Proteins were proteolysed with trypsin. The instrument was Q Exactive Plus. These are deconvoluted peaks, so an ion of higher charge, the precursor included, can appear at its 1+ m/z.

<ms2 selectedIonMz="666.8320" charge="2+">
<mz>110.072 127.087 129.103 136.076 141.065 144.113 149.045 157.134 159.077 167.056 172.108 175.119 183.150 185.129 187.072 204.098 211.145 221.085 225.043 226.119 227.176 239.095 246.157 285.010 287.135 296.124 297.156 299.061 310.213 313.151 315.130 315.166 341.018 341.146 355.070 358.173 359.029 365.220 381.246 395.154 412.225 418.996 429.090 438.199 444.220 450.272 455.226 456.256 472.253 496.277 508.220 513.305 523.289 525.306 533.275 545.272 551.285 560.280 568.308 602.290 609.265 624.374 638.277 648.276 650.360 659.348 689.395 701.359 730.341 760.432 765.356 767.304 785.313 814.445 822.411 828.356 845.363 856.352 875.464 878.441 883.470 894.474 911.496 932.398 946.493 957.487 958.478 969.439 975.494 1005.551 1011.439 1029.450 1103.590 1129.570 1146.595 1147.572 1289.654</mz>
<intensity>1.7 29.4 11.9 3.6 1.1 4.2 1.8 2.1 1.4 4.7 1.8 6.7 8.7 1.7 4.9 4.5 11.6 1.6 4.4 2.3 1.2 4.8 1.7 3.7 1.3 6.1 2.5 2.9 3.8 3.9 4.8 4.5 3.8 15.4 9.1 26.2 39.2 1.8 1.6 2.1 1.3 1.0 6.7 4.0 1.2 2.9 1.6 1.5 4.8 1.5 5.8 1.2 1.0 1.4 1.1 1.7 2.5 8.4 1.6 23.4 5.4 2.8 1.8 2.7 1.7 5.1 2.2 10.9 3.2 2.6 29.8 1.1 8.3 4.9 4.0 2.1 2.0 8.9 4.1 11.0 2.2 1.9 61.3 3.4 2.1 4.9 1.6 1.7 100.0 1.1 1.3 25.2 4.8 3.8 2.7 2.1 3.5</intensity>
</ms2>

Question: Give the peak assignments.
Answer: 175.119 y_1 +R, 508.220 y_4 +GM[Oxidation]E, 609.265 y_5 +T, 765.356 y_7 +VG, 878.441 y_8 +L, 975.494 y_9 +P, 1146.595 y_10 +K[Carbamyl], 187.072 b_2 +AD, 358.173 b_3 +K[Carbamyl], 455.226 b_4 +P, 568.308 b_5 +L, 287.135 y_2-NH3, 444.220 y_4-CH4SO, 545.272 y_5-CH4SO, 602.290 y_6-CH4SO, 648.276 y_6-H2O, 701.359 y_7-CH4SO, 814.445 y_8-CH4SO, 911.496 y_9-CH4SO, 957.487 y_9-H2O, 1129.570 y_10-NH3, 341.146 b_3-NH3, 438.199 b_4-NH3, 551.285 b_5-NH3, 159.077 a_2, 310.213 int(PLV), 315.166 int(VGTG), 525.306 int(PLVGTG)

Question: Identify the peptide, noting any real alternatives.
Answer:
1. ADK[Carbamyl]PLVGTGM[Oxidation]ER (strong)

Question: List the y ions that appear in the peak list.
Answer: y1, y4, y5, y7, y8, y9 and y10.

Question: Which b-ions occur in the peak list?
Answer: b2, b3, b4 and b5.

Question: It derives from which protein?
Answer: DNA-directed RNA polymerase subunit beta (rpoB, A0A3R8YZ93), residues 695 to 706 (not unique: other genes encoding it, 1).